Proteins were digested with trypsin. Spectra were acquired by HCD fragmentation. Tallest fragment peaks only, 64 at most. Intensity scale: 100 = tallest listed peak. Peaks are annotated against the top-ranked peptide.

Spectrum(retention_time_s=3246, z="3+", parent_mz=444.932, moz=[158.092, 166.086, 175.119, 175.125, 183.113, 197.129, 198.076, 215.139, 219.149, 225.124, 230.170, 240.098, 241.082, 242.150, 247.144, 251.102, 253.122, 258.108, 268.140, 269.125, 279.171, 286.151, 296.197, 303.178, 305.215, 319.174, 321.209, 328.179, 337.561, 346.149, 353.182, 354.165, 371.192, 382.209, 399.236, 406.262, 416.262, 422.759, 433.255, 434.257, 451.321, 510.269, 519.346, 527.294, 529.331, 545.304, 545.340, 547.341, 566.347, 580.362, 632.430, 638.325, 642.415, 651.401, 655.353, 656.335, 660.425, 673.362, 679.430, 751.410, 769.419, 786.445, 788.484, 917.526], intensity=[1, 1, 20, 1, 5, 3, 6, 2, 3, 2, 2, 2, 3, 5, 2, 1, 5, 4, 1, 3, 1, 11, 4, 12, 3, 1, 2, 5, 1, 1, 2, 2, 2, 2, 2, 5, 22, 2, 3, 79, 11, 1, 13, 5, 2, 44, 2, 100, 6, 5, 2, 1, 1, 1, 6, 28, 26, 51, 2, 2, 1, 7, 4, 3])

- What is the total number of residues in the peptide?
  Its length is 8 residues.

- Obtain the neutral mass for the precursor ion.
  1331.774 Da, where the mass equals 3 times (m/z − 1.00728).

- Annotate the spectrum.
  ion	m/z
y1-NH3	158.092
y1	175.119
y5^3	225.124
QE-H2O internal	240.098
LQ internal	242.150
QE internal	258.108
y2-NH3	286.151
y2	303.178
tag ion	305.215
y5-H2O^2	328.179
LQE-H2O internal	353.182
LQE internal	371.192
y3-NH3	399.236
a1	406.262
y3	416.262
b1	434.257
a2	519.346
y4-H2O	527.294
b2-H2O	529.331
y4	545.304
b2	547.341
a3	632.430
b3-H2O	642.415
y5-H2O	655.353
y5-NH3	656.335
b3	660.425
y5	673.362
y6-NH3	769.419
y6	786.445
b4	788.484
b5	917.526

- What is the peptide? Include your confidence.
  [TMTpro]-EILQEIQR [fairly confident, 95%]